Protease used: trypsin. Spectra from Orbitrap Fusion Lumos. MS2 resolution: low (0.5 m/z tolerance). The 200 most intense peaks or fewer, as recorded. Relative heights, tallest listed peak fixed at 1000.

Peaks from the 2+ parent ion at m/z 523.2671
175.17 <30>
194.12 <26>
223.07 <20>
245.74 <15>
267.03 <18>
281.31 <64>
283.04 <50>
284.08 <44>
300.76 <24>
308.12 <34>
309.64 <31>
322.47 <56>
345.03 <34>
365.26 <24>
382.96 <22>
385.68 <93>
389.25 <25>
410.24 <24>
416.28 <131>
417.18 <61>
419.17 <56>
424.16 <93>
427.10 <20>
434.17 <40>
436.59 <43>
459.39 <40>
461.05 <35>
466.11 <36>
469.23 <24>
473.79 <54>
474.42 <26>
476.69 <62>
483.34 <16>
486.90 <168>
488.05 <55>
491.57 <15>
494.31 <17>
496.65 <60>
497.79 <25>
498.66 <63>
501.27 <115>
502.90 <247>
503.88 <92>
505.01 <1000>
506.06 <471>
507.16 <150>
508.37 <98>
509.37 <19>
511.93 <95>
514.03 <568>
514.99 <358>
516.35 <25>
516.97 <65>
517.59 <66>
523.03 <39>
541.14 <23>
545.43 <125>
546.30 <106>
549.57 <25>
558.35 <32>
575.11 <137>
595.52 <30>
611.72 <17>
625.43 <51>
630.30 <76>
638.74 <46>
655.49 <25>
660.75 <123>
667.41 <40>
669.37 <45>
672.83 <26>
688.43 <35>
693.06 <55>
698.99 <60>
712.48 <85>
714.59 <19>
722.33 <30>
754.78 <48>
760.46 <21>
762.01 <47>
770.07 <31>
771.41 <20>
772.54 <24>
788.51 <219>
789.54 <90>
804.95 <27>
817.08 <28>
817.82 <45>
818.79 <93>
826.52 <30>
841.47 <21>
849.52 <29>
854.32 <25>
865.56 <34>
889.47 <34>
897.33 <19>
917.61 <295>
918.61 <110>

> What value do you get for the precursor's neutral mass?
The calculation (m/z − 1.00728) × 2 returns 1044.520 Da.

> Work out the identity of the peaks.
- y1 +R, 175.17
- y4 +AAV, 416.28
- y5 +E, 545.43
- y7 +QD, 788.51
- y8 +E, 917.61
- b4, 501.27
- b5 +E, 630.30
- b7 +AA, 772.54
- b4-H2O, 483.34
- precursor-H2O++, 514.03
- y7 iso1, 789.54
- y8 iso1, 918.61

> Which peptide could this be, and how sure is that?
KEQDEAAVR [firm, 99%]

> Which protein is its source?
acetyl-CoA C-acyltransferase (SELMODRAFT_450889, D8QWD7), residues 212 to 220; number of other genes with the same peptide: 1.